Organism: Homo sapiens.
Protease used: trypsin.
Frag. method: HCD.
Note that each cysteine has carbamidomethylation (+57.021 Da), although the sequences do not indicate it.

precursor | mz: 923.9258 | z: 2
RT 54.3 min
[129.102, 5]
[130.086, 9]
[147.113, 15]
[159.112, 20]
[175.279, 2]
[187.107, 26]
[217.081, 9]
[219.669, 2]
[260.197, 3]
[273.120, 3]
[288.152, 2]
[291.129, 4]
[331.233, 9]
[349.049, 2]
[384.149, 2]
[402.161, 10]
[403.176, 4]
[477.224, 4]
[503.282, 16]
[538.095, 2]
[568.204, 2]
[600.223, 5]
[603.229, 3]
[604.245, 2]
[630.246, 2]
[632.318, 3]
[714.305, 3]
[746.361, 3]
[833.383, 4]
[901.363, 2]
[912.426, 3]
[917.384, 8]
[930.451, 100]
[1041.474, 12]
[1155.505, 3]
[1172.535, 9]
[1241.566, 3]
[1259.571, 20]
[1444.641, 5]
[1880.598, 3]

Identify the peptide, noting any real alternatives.
- SVTN(deam)GQSNQPSNEGDAIK (very strong)

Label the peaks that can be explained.
129.102 is y(1)-H2O; 130.086 is y(1)-NH3; 147.113 is y(1); 159.112 is a(2); 187.107 is b(2); 217.081 is int TN(deam); 260.197 is y(2); 288.152 is b(3); 331.233 is y(3); 403.176 is b(4); 503.282 is y(5); 600.223 is int PSNEGD; 632.318 is y(6); 714.305 is y(14)-NH3^2+; 746.361 is y(7); 833.383 is y(8); 912.426 is y(9)-H2O; 917.384 is b(9); 930.451 is y(9); 1041.474 is y(10)-NH3; 1155.505 is y(11)-NH3; 1172.535 is y(11); 1241.566 is y(12)-H2O; 1259.571 is y(12); 1444.641 is y(14)

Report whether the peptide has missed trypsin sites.
No, none.

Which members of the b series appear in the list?
b2, b3, b4 and b9.